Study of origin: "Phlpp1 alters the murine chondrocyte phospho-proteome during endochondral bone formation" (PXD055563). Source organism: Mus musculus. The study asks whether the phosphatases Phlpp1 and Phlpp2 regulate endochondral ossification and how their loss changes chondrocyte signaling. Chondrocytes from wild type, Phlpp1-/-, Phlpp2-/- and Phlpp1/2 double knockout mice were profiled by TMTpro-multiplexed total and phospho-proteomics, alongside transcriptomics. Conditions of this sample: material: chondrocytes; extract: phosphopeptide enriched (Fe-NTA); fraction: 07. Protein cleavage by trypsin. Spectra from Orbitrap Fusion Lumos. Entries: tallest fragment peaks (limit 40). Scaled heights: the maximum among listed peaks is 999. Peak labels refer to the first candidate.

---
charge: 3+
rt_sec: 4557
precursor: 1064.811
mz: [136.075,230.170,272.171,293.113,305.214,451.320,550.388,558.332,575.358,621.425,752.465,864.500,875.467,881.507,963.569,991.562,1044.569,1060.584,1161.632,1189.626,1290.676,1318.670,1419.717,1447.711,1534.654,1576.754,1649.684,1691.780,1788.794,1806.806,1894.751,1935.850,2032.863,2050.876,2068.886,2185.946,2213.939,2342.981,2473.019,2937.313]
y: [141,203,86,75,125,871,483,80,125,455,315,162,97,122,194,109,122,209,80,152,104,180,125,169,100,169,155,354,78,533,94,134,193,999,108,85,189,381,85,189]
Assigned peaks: 136.075 [imm Y], 293.113 [int. YE], 305.214 [intact tag], 451.320 [y1], 550.388 [y2], 558.332 [b2-NH3], 575.358 [b2], 621.425 [y3], 752.465 [y4], 875.467 [b5-NH3], 881.507 [y5], 963.569 [a6], 991.562 [b6], 1044.569 [y6], 1060.584 [b7-H3PO4], 1189.626 [b8-H3PO4], 1318.670 [b9-H3PO4], 1447.711 [b10-H3PO4], 1576.754 [b11-H3PO4], 1691.780 [b12-H3PO4], 1806.806 [b13-H3PO4], 1935.850 [b14-H3PO4], 2050.876 [b15-H3PO4], 2213.939 [b16-H3PO4], 2342.981 [b17-H3PO4]
Peptide call: (tmtpro)-NRPGYVS(ph)EEEEDDEDYEMAVK(tmtpro) - 99%
Modified residues: a TMTpro tag on the N-terminus, phosphorylation on S7 and a TMTpro tag on K21
Matched intensity: 79%
Source protein: E3 SUMO-protein ligase RanBP2 (Ranbp2, Q9ERU9)
Residues: 2499-2519
Protein's organism: Mus musculus
Order taken from the database: N1-R2, P3-V6, S7-D15